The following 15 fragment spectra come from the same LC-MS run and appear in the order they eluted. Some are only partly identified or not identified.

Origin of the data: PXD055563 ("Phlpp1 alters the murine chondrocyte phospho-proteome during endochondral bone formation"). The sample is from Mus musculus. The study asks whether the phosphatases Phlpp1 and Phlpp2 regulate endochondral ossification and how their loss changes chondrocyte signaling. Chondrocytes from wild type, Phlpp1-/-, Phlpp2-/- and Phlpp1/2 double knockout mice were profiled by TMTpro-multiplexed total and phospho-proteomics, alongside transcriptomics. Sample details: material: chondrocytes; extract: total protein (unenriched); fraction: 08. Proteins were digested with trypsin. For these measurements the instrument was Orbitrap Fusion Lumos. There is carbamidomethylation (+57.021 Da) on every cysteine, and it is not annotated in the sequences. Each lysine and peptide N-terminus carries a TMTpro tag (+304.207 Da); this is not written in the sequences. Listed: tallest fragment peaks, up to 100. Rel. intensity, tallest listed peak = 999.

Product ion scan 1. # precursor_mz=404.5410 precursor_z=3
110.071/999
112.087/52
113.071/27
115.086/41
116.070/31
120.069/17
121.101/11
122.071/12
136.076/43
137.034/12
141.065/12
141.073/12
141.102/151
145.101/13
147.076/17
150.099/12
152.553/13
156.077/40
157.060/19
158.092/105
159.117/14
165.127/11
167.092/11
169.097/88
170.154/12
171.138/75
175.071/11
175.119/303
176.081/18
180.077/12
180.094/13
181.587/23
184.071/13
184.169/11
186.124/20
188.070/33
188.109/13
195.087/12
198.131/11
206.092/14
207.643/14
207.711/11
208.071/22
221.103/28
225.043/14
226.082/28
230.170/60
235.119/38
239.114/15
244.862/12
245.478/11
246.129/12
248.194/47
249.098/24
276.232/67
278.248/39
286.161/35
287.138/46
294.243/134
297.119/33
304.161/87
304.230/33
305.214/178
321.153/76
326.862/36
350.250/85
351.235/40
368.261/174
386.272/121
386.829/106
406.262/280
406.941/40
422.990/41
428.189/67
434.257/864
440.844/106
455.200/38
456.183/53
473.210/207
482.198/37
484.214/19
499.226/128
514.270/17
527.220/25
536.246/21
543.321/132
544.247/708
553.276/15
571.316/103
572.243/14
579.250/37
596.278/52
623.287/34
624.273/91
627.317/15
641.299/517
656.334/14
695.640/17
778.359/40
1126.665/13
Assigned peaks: none made
Proposed sequence: unidentified
Observed mass: 1210.601 Da

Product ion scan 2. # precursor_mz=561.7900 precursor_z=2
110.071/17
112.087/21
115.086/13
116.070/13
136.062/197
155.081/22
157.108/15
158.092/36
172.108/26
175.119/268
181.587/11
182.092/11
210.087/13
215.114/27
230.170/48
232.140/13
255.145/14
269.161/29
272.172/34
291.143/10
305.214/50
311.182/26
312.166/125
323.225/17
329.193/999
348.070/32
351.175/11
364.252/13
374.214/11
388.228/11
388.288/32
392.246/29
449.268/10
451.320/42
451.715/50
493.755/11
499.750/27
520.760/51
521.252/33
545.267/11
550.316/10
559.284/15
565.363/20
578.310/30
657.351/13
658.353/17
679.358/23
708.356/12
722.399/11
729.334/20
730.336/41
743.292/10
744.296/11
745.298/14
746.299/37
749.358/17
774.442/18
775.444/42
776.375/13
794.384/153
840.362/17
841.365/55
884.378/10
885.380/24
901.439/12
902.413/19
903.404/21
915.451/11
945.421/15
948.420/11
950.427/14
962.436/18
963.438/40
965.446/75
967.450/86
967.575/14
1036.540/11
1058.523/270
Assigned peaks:
112.09,imm(R-NH3)
155.08,internal PG
157.11,y1-H2O
158.09,y1-NH3
175.12,y1
215.11,y2-NH3
232.14,y2
305.21,intact tag
311.18,y3-H2O
312.17,y3-NH3
329.19,y3
364.25,a1
392.25,b1
449.27,b2
545.27,y5
550.32,a3
578.31,b3
679.36,b4
776.38,b5-H2O
794.38,b5
Proposed sequence: SGETDPGR - 0.95
Matched intensity: 51% | Observed mass: 1121.565 Da

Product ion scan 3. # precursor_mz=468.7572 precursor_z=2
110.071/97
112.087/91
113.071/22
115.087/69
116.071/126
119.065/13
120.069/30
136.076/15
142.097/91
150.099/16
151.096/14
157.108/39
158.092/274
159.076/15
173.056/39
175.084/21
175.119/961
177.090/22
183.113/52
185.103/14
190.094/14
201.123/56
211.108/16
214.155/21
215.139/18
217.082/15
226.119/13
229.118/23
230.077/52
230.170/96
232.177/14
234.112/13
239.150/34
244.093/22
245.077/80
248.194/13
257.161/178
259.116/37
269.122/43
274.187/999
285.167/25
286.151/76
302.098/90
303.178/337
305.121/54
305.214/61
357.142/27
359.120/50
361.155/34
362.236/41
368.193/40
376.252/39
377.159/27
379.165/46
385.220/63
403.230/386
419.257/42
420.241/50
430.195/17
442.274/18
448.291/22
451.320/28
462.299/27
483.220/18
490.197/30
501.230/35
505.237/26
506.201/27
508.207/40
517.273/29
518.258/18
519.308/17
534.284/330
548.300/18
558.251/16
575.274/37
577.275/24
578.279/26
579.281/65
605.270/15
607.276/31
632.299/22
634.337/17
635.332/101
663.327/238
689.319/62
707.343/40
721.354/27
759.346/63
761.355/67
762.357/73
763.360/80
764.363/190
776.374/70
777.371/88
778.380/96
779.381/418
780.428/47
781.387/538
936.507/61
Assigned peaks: none made
Proposed sequence: no confident match
Observed mass: 935.500 Da

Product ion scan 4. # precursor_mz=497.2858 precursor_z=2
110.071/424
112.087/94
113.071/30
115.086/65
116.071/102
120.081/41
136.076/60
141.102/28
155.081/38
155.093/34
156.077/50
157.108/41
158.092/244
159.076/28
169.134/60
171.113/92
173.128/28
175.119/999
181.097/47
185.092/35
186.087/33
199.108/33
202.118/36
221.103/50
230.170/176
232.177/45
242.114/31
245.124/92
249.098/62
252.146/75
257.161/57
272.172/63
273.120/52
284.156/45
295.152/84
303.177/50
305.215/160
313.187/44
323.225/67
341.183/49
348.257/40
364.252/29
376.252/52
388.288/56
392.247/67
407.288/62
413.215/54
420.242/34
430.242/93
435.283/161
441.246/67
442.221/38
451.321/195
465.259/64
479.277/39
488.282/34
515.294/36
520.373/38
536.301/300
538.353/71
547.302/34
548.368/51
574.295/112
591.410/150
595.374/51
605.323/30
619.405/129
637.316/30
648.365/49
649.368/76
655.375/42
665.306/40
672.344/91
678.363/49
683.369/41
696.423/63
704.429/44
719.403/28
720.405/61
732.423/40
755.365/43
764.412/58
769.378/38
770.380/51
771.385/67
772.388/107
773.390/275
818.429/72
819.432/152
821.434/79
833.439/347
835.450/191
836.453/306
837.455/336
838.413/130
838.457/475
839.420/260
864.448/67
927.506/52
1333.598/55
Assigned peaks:
112.09,imm(R-NH3)
157.11,y1-H2O
158.09,y1-NH3
175.12,y1
245.12,y2-NH3
305.22,intact tag
364.25,a1
392.25,b1
441.25,y4-NH3
479.28,b2
488.28,precursor-H2O 2+
515.29,y5
536.30,b3
704.43,a5
732.42,b5
Proposed sequence: SSGPVSR - 0.35
Observed mass: 992.557 Da

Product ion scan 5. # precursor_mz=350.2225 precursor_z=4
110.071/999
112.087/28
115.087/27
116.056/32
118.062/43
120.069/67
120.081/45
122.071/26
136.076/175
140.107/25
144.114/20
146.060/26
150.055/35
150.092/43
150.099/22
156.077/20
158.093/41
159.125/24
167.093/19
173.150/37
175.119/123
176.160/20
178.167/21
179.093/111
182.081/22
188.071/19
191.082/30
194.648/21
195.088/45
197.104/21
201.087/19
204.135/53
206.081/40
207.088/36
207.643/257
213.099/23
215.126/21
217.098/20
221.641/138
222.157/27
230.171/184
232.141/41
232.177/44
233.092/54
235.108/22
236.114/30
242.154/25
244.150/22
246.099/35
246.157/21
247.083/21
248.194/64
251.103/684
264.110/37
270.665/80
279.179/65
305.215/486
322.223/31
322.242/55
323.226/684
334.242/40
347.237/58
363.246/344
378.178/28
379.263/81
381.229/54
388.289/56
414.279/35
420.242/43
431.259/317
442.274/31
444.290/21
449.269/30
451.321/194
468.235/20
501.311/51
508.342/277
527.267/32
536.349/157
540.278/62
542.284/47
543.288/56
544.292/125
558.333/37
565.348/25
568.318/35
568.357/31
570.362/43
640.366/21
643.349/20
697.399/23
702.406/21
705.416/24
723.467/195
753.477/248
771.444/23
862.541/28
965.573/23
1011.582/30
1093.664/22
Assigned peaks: none made
Proposed sequence: no reliable match
Observed mass: 1396.861 Da

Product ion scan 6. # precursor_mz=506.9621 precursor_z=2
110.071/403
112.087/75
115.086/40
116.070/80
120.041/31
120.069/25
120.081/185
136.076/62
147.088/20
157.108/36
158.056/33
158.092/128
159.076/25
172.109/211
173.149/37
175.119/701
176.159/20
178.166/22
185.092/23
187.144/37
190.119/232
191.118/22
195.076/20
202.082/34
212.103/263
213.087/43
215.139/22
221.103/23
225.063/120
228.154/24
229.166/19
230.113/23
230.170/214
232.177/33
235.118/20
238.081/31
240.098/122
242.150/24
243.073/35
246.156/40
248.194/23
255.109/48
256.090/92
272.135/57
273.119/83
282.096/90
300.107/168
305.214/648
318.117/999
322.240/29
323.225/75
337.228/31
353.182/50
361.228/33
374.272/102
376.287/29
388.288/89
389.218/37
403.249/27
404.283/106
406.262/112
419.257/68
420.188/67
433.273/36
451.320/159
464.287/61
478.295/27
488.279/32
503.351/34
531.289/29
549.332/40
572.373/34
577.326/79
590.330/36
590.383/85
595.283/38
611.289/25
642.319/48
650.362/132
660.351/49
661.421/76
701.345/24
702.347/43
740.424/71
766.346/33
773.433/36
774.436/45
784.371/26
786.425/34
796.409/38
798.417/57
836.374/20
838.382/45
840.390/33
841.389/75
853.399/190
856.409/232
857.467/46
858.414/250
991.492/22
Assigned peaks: none made
Proposed sequence: no peptide assigned
Observed mass: 1011.910 Da

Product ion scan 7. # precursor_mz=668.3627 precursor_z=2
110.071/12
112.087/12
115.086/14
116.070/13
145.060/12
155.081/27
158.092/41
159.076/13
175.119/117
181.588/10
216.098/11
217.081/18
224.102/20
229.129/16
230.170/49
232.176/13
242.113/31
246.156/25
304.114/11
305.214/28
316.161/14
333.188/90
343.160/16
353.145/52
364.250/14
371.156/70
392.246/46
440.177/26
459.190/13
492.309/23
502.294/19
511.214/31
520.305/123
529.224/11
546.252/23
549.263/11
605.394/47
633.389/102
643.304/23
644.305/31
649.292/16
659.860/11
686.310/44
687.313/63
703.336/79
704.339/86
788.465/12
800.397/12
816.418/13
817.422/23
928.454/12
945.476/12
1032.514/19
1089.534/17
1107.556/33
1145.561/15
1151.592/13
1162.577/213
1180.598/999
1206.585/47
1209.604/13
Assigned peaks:
112.09,imm(R-NH3)
158.09,y1-NH3
175.12,y1
224.10,internal PGS-H2O
229.13,y2-NH3
242.11,internal PGS
246.16,y2
304.11,internal SES
305.21,intact tag
316.16,y3-NH3
333.19,y3
364.25,a1
371.16,internal PGSE
392.25,b1
492.31,a2
502.29,b2-H2O
520.31,b2
529.22,internal PGSESA
549.26,y5
605.39,a3
633.39,b3
686.31,y7-NH3
703.34,y7
816.42,y8
Proposed sequence: SQLPGSESAR - 0.95
Matched intensity: 33% | Observed mass: 1334.711 Da

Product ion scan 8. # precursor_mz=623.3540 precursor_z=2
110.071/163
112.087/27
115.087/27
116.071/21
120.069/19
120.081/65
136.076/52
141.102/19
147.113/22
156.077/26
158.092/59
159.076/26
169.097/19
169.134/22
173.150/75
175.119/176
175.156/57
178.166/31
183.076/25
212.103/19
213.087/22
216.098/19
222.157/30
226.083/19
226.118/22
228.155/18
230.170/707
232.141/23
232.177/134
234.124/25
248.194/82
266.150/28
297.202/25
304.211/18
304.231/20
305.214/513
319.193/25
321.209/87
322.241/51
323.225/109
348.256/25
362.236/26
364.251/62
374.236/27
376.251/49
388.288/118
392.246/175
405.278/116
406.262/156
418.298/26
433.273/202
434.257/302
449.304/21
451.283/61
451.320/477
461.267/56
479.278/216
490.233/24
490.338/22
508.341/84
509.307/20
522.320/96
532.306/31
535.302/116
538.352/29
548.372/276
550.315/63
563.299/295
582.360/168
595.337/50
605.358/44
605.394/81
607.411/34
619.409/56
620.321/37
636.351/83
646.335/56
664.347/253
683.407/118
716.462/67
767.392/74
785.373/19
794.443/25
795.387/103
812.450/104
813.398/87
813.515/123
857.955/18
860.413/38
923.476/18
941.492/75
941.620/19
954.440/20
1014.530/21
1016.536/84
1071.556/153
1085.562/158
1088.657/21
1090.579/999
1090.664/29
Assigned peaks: none made
Proposed sequence: not identified
Observed mass: 1244.693 Da

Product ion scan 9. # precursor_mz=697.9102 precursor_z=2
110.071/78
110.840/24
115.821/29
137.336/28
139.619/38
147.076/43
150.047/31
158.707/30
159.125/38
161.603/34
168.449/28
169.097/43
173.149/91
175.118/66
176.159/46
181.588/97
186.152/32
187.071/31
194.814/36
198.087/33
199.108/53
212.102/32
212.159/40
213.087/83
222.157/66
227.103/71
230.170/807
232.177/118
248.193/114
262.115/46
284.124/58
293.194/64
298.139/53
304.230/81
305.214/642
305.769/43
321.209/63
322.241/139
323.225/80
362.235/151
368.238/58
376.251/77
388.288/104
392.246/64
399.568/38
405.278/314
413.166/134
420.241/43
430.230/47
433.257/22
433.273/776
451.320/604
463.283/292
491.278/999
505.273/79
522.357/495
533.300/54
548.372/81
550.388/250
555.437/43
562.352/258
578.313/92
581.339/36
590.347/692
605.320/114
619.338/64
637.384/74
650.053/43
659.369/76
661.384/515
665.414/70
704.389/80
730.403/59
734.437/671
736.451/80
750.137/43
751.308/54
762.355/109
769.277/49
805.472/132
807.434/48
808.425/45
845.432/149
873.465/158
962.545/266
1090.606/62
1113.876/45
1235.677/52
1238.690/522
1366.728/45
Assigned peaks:
298.14,internal PEA
305.21,intact tag
405.28,a1
413.17,internal PEAD
433.27,b1
451.32,y1
550.39,y2
659.37,b3
665.41,y3
730.40,b4
736.45,y4
845.43,b5
962.55,y6
Proposed sequence: QPEADVK - 0.80
Observed mass: 1393.806 Da

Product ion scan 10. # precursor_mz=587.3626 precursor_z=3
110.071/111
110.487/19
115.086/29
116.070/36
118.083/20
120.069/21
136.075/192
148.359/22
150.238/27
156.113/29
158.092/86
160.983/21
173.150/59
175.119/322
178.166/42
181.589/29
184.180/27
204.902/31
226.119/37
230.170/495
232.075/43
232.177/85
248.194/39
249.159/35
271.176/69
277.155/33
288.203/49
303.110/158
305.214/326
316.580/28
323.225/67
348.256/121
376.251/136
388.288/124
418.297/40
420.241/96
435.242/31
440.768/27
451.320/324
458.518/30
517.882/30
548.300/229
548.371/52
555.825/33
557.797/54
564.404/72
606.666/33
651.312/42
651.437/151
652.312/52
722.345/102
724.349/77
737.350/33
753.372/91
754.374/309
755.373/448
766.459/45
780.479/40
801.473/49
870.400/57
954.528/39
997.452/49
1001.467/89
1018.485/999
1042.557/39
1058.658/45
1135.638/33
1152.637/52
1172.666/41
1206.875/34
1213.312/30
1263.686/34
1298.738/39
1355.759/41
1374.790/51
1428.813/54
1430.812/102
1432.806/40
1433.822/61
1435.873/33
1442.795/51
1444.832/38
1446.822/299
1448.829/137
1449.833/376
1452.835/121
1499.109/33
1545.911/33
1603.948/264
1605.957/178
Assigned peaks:
305.21,intact tag
348.26,a1
376.25,b1
451.32,y1
548.30,b3
564.40,y2
651.44,y3
780.48,y4
Proposed sequence: AGDKESLK - 0.90
Matched intensity: 16% | Observed mass: 1759.066 Da

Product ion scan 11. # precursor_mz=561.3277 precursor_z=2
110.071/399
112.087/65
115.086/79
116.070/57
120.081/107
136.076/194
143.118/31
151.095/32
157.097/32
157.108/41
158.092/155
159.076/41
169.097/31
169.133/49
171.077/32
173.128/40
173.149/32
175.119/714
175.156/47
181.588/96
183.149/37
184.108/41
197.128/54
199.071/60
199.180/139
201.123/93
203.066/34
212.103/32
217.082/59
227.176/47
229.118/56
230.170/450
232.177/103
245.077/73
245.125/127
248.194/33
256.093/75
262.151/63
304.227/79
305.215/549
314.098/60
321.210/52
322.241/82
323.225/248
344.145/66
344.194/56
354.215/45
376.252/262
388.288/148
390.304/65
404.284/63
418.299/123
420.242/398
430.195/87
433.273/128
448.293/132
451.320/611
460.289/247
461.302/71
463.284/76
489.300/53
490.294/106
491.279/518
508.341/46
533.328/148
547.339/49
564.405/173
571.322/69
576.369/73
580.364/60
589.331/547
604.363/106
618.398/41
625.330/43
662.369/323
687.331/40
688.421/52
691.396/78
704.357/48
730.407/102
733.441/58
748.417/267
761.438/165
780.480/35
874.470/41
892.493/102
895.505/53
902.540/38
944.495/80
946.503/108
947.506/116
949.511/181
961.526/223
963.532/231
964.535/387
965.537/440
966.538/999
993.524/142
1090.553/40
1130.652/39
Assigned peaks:
112.09,imm(R-NH3)
157.11,y1-H2O
158.09,y1-NH3
175.12,y1
245.13,y2-NH3
262.15,y2
305.22,intact tag
344.15,internal DEV
344.19,y3-NH3
390.30,a1
418.30,b1
460.29,y4
533.33,b2
571.32,y5-H2O
589.33,y5
662.37,b3
687.33,y6-NH3
704.36,y6
733.44,a4
761.44,b4
Proposed sequence: IDEVVSR - 0.85
Matched intensity: 26% | Observed mass: 1120.641 Da

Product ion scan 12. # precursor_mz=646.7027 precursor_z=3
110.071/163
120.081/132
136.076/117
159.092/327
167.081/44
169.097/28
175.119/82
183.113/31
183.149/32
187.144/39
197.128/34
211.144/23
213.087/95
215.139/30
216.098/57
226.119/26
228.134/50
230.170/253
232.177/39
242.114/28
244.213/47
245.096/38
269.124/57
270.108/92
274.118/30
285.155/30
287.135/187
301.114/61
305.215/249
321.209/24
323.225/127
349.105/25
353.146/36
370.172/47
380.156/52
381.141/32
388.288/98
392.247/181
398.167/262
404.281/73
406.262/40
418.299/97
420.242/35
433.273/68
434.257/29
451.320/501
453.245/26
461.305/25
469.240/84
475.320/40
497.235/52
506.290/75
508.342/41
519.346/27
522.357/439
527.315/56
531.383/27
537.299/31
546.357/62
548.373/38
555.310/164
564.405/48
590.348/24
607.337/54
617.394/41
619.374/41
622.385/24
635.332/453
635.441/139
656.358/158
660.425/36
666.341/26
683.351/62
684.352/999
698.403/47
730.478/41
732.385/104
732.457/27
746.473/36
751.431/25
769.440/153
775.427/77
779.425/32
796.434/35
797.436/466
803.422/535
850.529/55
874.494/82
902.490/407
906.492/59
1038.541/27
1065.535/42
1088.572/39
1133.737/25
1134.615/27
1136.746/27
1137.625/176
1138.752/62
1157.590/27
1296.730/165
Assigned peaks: none made
Proposed sequence: no reliable match
Observed mass: 1937.086 Da

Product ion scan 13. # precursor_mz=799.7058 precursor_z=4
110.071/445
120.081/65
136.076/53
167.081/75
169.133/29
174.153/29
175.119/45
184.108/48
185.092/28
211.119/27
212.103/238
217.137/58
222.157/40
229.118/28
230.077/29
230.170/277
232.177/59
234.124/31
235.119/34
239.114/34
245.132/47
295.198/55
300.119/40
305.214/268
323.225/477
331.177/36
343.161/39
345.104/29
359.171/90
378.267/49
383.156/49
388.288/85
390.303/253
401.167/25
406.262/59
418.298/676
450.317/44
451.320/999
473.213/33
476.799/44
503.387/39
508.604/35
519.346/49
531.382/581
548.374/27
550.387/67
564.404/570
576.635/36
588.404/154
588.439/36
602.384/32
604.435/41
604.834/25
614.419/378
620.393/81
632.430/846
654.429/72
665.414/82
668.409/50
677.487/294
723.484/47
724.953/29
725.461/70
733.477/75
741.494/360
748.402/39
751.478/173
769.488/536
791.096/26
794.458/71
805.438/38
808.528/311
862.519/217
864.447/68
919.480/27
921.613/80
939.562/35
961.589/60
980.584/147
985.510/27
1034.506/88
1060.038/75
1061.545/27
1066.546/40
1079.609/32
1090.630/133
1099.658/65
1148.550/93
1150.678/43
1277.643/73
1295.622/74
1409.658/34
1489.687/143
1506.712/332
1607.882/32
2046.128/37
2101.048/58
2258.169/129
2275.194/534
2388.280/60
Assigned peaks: none made
Proposed sequence: no confident match
Observed mass: 3194.794 Da

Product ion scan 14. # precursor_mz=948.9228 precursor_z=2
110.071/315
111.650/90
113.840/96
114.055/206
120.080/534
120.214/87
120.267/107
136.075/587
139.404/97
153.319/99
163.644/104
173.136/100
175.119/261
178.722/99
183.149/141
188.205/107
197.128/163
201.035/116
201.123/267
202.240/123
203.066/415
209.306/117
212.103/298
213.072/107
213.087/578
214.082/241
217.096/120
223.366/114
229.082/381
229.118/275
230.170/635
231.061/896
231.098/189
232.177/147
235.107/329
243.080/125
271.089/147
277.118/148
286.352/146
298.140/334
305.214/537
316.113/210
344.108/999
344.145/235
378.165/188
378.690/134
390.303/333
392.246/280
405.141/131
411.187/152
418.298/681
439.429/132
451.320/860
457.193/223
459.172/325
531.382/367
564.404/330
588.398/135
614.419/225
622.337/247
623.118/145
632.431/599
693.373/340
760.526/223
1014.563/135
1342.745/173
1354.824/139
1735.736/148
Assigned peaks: none made
Proposed sequence: not identified
Observed mass: 1895.831 Da

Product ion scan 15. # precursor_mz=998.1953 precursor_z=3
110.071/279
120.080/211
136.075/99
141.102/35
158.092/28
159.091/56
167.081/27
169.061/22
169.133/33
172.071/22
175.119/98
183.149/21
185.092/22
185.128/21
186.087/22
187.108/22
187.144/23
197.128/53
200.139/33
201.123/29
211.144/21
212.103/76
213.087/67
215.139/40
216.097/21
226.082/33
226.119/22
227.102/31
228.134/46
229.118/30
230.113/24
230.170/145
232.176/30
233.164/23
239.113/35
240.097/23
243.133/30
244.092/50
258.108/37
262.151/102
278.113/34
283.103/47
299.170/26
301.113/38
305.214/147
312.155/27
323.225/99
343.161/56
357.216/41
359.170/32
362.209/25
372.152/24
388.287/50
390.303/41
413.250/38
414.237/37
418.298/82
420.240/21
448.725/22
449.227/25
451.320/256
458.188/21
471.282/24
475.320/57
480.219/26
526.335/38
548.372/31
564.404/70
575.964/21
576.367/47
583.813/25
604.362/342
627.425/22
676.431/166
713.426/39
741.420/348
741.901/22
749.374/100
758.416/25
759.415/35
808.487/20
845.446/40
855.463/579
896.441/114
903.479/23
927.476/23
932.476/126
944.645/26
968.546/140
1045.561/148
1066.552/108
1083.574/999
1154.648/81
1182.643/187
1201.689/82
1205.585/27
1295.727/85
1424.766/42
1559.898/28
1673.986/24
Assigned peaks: none made
Proposed sequence: unidentified
Observed mass: 2991.564 Da